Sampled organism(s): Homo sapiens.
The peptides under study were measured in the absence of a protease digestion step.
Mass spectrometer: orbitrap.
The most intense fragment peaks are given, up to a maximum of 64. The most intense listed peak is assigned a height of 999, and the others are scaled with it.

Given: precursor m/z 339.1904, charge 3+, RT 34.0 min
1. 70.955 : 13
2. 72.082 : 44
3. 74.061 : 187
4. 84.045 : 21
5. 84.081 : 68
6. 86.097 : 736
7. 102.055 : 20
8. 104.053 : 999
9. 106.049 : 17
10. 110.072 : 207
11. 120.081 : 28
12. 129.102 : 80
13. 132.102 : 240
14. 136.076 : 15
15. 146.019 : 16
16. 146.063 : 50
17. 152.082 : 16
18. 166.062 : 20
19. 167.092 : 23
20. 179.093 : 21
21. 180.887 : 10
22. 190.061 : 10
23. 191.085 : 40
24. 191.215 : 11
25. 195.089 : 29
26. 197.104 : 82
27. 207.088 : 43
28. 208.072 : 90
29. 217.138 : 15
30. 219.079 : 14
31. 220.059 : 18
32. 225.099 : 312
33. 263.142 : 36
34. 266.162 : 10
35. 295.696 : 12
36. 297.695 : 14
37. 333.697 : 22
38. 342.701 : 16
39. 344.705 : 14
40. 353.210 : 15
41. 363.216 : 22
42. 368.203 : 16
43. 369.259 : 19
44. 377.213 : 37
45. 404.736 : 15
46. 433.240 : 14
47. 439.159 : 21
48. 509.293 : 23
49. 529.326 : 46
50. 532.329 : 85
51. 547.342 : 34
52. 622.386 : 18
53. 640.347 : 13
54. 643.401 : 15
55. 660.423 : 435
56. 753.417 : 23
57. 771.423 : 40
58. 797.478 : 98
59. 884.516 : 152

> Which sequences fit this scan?
MSHKRIML
Certainty: high, 99%

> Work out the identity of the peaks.
104.053 [imm M]; 86.097 [imm L/I]; 660.423 [y5+]; 225.099 [internal SH]; 132.102 [y1+]; 110.072 [imm H]; 884.516 [y7+]; 797.478 [y6+]; 532.329 [y4+]; 197.104 [internal SH-CO]; 84.081 [imm K-NH3]; 529.326 [internal KRIM]; 207.088 [internal SH-H2O]; 191.085 [a2+]; 377.213 [b6++]; 263.142 [y2+]; 509.293 [internal SHKR]; 753.417 [b6+]; 368.203 [b6-H2O++]; 643.401 [y5-NH3+]; 219.079 [b2+]; 266.162 [internal HK]

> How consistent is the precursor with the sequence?
theoretical_mz=339.1895; error=+2.6 ppm.

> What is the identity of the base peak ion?
It is imm M at m/z 104.053: the immonium ion of methionine.

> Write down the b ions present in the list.
b2 and b6.

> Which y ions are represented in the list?
y1, y2, y4, y5, y6 and y7.